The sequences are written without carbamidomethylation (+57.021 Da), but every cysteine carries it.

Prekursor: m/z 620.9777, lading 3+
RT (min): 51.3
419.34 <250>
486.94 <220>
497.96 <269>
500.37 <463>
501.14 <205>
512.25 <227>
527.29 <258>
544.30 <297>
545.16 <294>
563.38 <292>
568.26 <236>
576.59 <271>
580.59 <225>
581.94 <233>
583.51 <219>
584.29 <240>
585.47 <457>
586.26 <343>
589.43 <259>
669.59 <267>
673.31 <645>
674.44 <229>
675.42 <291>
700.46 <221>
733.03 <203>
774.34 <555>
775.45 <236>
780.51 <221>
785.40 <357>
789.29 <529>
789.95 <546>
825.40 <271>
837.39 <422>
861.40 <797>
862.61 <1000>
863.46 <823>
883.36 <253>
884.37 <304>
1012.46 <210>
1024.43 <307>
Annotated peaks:
m/z 673.31: y7
m/z 774.34: y8
m/z 861.40: y9
m/z 1024.43: y10
m/z 675.42: y13(2+)
m/z 733.03: y14(2+)
m/z 512.25: b4
m/z 700.46: b6
m/z 837.39: b7
m/z 419.34: b7(2+)
m/z 544.30: b9(2+)
m/z 584.29: y6-18
m/z 780.51: b15-18(2+) or y15-18(2+)
m/z 789.29: y15(2+) or b15(2+)
m/z 674.44: y7 iso1
m/z 775.45: y8 iso1
Ranked matches:
1. K[+8.0142]FLDTSHYSTAGSSSVR[+10.0083]: 0.99
Mods: a heavy SILAC label on K1 and a heavy SILAC label on R17
Calculated mass: 1859.9133 Da
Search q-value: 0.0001
Observed mass: 1859.911 Da

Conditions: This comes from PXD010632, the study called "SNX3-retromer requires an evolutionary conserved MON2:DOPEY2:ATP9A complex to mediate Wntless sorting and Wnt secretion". Derived from Homo sapiens. Sample conditions: strain: RPE-1; material: cell lysate; extract: GFP nanotrap immunoprecipitation; silac channels: GFP (light), GFP-SNX3 (medium), GFP-SNX12 (heavy). enzyme=trypsin. The spectra come from LTQ Orbitrap Velos, and fragmentation was by CID. Fragment tolerance: 0.5 m/z.